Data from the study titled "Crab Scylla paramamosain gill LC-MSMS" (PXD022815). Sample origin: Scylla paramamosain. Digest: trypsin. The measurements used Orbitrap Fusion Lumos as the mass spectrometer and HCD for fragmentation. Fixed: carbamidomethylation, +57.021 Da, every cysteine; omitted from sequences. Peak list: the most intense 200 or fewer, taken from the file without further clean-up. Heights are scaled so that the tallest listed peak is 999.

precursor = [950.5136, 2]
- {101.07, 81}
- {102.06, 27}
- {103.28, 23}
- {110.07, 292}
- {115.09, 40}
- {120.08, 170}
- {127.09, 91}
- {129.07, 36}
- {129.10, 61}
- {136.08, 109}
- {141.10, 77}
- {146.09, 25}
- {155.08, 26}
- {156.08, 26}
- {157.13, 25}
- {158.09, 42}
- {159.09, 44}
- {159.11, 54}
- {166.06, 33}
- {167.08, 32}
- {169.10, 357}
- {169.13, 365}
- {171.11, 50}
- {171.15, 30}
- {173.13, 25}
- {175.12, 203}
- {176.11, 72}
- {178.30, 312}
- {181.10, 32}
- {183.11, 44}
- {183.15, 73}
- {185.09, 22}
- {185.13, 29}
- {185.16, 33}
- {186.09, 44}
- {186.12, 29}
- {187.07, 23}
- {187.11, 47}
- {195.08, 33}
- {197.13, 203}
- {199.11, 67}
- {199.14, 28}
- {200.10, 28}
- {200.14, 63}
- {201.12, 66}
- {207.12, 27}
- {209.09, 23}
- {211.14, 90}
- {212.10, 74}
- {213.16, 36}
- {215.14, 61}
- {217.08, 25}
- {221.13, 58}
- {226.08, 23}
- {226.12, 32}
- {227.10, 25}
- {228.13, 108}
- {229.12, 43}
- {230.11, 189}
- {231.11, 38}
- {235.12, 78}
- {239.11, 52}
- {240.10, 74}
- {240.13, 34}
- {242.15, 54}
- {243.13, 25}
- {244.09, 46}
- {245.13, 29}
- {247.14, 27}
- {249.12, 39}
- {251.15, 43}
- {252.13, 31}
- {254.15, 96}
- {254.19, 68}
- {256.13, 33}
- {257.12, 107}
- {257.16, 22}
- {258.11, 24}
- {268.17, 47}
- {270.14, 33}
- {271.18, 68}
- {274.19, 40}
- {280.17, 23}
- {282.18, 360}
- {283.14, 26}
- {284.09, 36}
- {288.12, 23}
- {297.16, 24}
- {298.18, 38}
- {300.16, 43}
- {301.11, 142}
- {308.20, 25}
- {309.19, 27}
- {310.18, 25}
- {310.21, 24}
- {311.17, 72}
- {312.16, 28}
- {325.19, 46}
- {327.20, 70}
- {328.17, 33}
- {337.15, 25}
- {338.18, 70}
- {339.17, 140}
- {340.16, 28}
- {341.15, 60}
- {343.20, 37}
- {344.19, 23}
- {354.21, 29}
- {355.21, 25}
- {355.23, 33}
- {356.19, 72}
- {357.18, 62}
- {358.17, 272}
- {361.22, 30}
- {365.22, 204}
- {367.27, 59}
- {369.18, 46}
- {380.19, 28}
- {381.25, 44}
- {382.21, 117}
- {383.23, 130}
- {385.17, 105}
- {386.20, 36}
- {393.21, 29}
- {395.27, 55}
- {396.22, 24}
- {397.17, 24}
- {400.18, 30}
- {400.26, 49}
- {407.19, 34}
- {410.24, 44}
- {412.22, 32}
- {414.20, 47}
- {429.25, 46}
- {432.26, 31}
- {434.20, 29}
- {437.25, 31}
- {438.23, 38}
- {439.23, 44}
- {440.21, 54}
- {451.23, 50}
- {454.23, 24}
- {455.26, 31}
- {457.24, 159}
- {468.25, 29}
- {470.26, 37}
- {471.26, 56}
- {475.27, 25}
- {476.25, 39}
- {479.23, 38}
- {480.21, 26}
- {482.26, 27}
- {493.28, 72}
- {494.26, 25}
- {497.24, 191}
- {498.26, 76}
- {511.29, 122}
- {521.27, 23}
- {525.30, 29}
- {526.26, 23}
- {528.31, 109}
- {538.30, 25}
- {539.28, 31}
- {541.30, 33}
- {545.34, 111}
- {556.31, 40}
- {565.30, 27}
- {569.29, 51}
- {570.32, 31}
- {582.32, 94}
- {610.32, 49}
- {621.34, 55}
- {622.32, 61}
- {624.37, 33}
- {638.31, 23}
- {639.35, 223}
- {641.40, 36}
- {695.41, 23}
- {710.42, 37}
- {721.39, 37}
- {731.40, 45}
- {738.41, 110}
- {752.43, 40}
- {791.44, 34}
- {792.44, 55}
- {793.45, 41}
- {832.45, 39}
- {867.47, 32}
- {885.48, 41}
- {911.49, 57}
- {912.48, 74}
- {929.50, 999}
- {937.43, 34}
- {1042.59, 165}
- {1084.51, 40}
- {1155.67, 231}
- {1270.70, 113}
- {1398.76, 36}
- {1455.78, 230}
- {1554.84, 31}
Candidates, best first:
  FTPVGQDLIPTGELASVR (99%)
Modifications: none | Formula: C85H138N22O27 | Mass error: +1.3 ppm | Explained intensity: 31% | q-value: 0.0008 | From protein: Aldose 1-epimerase (O3P69_010438, A0AAW0TVN7) | Location: 231-248
Interpreted peaks: 175.12 -> y1 +R, 274.19 -> y2 +V, 361.22 -> y3 +S, 432.26 -> y4 +A, 545.34 -> y5 +L, 731.40 -> y7 +GE, 832.45 -> y8 +T, 929.50 -> y9 +P, 1042.59 -> y10 +I, 1155.67 -> y11 +L, 1270.70 -> y12 +D, 1398.76 -> y13 +Q, 1455.78 -> y14 +G, 1554.84 -> y15 +V, 249.12 -> b2 +FT, 158.09 -> y1-NH3, 257.16 -> y2-NH3, 344.19 -> y3-NH3, 528.31 -> y5-NH3, 911.49 -> y9-H2O, 912.48 -> y9-NH3, 231.11 -> b2-H2O, 328.17 -> b3-H2O, 221.13 -> a2, 254.15 -> int PVG, 256.13 -> int PTG, 280.17 -> int TPV-H2O, 288.12 -> int TGE, 298.18 -> int TPV, 300.16 -> int GEL, 301.11 -> int GQD, 357.18 -> int QDL, 382.21 -> int PVGQ, 385.17 -> int PTGE, 400.18 -> int VGQD, 414.20 -> int GQDL, 470.26 -> int QDLI, 497.24 -> int PVGQD, 498.26 -> int PTGEL, 569.29 -> int PTGELA, 610.32 -> int PVGQDL, 101.07 -> immonium Q, 102.06 -> immonium E, 120.08 -> immonium F